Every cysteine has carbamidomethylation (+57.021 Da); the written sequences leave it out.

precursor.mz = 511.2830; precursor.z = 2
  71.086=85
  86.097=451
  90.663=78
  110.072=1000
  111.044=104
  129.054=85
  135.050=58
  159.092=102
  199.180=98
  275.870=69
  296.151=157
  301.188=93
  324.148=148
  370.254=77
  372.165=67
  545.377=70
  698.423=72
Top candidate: HWGGGILGPK
ID confidence: possible
Neutral mass: 1020.551 Da
Matched peaks: 86.097 [immonium L/I], 110.072 [immonium H], 159.092 [immonium W], 296.151 [a2], 301.188 [y3], 324.148 [b2], 698.423 [y8]

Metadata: The specimen is from Xenopus laevis. Experimental condition: material: oocyte lysate, cross-linked, size-exclusion void-volume fractions; time: stage II oocyte. The protease used was trypsin. The peptides were measured on Q Exactive.